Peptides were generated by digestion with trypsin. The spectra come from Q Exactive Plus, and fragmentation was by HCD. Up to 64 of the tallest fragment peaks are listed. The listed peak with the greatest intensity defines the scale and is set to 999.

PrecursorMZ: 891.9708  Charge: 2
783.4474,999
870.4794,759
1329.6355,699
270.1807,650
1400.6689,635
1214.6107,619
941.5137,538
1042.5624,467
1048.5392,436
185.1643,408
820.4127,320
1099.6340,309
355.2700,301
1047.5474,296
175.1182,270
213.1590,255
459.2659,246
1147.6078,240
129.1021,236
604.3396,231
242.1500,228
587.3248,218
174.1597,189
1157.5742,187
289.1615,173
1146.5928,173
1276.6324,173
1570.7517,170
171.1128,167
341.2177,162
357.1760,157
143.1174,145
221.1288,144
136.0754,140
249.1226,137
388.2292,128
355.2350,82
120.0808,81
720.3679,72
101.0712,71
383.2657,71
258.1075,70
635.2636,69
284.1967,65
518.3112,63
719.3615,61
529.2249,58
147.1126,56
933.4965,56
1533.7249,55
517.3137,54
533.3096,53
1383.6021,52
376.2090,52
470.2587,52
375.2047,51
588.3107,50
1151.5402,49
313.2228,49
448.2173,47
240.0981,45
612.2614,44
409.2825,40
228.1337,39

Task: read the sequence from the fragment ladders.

From precursor m/z 891.9708 and charge 2+, the neutral mass comes to 1781.927 Da.

y ions, from the C-terminus, starting at water plus a proton (19.018):
y1 175.1182: +156.1004 = R
y2 289.1615: +114.0433 = N
y3 388.2292: +99.0677 = V
y4 459.2659: +71.0367 = A
y5 587.3248: +128.0589 = Q
y7 783.4474: +196.1226 = a gap that could be P + V
y8 870.4794: +87.0320 = S
y9 941.5137: +71.0343 = A
y10 1042.5624: +101.0487 = T
y12 1214.6107: +172.0483 = a gap that could be D + G
y13 1329.6355: +115.0248 = D
y14 1400.6689: +71.0334 = A
Last y -> MH+ (whole peptide): 382.27 = an unassigned stretch

With a proton (1.007) as the starting point, the b ladder from the N-terminus reads:
b2 213.1590: +212.1517 = a gap that could be L/I + V
b3 270.1807: +57.0217 = G
b4 383.2657: +113.0850 = L/I

Combined: [212.1517 Da]GLAD[172.0483 Da]TAS[196.1226 Da]QAVNR. These steps give only the mass of each gap. L = Leu or Ile.

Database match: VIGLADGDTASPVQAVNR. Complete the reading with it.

Gap 212.1517 -> VI (212.152)
Gap 172.0483 -> GD (172.048)
Gap 196.1226 -> PV (196.121)
Peptide mass: 1781.927 Da (calculated).

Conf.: 0.99
Labelled peaks: 101.0712 [Imm-Q] | 143.1174 [int(IG-CO)] | 171.1128 [int(IG)] | 175.1182 [y1] | 185.1643 [a2] | 213.1590 [b2] | 228.1337 [int(VQ)] | 242.1500 [int(GLA)] | 270.1807 [b3] | 284.1967 [int(IGL)] | 289.1615 [y2] | 355.2350 [int(IGLA)] | 355.2700 [a4] | 357.1760 [int(GLAD)] | 383.2657 [b4] | 388.2292 [y3] | 459.2659 [y4] | 587.3248 [y5] | 783.4474 [y7] | 870.4794 [y8] | 941.5137 [y9] | 1042.5624 [y10] | 1214.6107 [y12] | 1329.6355 [y13] | 1400.6689 [y14]